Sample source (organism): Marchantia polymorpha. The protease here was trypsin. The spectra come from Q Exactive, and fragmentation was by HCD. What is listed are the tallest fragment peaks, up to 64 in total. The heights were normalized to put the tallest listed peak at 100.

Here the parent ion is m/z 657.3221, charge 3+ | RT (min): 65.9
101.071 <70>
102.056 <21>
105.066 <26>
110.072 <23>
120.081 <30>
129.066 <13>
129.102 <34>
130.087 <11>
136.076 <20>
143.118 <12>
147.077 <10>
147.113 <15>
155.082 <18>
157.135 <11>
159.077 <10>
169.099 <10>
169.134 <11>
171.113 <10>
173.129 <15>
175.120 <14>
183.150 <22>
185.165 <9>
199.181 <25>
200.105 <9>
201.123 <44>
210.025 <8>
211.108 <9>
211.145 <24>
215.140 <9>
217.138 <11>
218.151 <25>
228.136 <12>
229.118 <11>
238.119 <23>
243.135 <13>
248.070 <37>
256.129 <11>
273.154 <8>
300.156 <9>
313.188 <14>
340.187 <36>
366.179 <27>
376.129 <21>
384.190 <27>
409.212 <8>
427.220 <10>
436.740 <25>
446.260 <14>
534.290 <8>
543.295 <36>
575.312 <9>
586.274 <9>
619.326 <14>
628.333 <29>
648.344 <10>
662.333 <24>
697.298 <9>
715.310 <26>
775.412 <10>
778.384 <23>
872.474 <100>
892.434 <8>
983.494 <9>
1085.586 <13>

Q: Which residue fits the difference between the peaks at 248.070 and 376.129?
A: Difference 128.059, in line with glutamine (Q) (residue mass 128.059).

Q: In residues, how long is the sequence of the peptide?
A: The peptide is 18 residues long.

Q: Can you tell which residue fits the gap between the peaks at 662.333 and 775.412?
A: The two peaks differ by 113.079; this matches leucine or isoleucine (L/I), residue mass 113.084.

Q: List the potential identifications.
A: SC[Carbamidomethyl]QPLEPGTQPLSEVEAK 0.99

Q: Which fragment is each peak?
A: 101.071 Imm-Q, 102.056 Imm-E, 129.102 y_1-18, 130.087 y_1-17, 147.113 y_1, 201.123 y_2-17, 218.151 y_2, 238.119 PGT-18 internal, 248.070 b_2, 256.129 PGT internal, 300.156 VEA internal, 340.187 PLE internal, 376.129 b_3, 384.190 PGTQ internal, 427.220 PLSE internal, 436.740 y_8(2+), 446.260 y_4, 575.312 y_5, 586.274 b_5, 619.326 y_12-18(2+), 628.333 y_12(2+), 662.333 y_6, 697.298 b_6-18, 715.310 b_6, 775.412 y_7, 872.474 y_8, 983.494 y_9-17

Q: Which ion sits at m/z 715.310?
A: At m/z 715.310 the ion is b_6, which denotes the first 6 residues (SCQPLE), charge 1+.

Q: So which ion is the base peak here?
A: m/z 872.474 is y_8: the last 8 residues (PLSEVEAK), charge 1+.

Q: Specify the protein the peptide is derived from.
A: 4a-hydroxytetrahydrobiopterin dehydratase (AXG93_2415s1570, A0A176VWP9), residues 119 to 136.

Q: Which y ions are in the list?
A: y1, y2, y4, y5, y6, y7, y8 and y12.